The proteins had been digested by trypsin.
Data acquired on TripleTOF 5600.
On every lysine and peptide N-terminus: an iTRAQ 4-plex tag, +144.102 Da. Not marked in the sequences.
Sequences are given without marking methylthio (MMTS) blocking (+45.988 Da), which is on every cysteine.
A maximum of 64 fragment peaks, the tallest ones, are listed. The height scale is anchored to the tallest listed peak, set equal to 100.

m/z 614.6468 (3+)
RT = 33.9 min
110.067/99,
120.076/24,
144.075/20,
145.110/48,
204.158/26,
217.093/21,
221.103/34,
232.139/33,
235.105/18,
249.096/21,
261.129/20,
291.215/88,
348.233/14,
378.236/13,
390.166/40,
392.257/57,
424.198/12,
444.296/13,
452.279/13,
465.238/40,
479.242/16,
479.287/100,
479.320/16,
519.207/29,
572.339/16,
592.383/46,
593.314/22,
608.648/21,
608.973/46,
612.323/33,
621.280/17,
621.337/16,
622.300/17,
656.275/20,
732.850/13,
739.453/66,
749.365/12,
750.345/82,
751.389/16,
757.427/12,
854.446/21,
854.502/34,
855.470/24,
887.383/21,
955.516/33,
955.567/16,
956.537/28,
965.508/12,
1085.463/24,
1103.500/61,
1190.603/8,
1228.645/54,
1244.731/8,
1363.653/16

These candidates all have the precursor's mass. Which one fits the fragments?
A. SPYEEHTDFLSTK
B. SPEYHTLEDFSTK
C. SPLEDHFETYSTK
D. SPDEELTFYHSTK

Answer: A

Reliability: 0.99
Peaks accounted for:
intact tag: 145.110
b(1): 232.139
y(1): 291.215
int PYE: 390.166
y(2): 392.257
y(3): 479.287
int PYEE: 519.207
y(4): 592.383
precursor-H2O³⁺: 608.648
precursor-NH3³⁺: 608.973
y(5): 739.453
b(5): 750.345
y(7): 955.516
b(8)-H2O: 1085.463
b(10): 1363.653